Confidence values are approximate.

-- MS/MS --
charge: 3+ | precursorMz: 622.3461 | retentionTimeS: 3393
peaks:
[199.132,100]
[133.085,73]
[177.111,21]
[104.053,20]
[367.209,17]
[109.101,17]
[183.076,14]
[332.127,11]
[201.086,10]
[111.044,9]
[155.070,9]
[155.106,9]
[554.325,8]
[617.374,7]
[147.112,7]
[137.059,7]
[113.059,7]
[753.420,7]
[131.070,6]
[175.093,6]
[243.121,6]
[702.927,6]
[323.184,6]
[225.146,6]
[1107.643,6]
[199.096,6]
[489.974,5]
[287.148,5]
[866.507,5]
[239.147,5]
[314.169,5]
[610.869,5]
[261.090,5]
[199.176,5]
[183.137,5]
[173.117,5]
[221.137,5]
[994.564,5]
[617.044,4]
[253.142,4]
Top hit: (+42.01)-SAMEALILQLHEIGAVK 99%
Chemical formula: C83H141N21O25S
Precursor mass error: +2.0 ppm
Intensity explained: 23%
Bond coverage: 9 of 16
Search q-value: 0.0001
Residues the ladder does not order: S1-A2, A5-L6, H11-V16
Ions assigned: 147.112 y1 | 753.420 y7 | 866.507 y8 | 994.564 y9 | 1107.643 y10 | 554.325 y10(2+) | 610.869 y11(2+) | 702.927 y13(2+) | 201.086 b2 | 332.127 b3 | 183.076 b2-H2O | 314.169 internal EAL | 104.053 immonium M

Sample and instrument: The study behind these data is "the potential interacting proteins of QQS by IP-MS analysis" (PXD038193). The sample originates from Arabidopsis thaliana. The sample: material: anthers; time: flower stage 12-15; genotype: wild type; extract: anti-FLAG immunoprecipitation. Digested with trypsin. Which instrument and fragmentation? LTQ and HCD.